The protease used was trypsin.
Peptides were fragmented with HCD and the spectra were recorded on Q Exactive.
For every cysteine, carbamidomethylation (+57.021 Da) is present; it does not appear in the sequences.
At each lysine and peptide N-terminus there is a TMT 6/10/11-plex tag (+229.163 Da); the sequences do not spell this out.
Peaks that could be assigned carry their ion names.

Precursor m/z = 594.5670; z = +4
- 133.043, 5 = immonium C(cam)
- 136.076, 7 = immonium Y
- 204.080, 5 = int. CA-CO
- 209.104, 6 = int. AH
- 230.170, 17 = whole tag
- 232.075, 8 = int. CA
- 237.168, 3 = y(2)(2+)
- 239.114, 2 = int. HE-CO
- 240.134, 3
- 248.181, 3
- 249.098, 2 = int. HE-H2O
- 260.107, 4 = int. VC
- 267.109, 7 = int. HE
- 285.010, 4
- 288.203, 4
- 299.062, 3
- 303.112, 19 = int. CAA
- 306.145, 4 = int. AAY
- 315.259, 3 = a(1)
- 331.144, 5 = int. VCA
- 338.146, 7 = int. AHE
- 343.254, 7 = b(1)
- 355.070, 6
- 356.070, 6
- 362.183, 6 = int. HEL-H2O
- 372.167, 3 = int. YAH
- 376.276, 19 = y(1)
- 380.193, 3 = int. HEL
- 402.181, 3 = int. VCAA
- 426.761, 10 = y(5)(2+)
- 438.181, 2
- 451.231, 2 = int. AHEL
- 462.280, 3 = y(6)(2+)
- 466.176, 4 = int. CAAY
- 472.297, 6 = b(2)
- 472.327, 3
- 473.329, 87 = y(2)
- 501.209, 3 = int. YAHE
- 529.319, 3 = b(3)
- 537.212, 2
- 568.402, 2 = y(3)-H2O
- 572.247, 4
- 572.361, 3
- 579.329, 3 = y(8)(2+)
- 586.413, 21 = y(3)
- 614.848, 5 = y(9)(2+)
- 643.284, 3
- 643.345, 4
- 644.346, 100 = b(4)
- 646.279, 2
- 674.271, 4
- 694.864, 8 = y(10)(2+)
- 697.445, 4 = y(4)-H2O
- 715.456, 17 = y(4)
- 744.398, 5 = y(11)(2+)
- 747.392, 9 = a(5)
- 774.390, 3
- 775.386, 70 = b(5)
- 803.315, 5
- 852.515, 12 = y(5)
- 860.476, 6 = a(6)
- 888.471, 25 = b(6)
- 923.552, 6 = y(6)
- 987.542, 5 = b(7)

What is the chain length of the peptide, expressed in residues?
17 amino acid residues.

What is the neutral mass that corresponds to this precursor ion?
It comes to 2374.239 Da, via (m/z − 1.00728) × 4.

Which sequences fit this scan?
IEGDMIVCAAYAHELPK
Est. probability: 0.99

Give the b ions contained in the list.
b1, b2, b3, b4, b5, b6 and b7.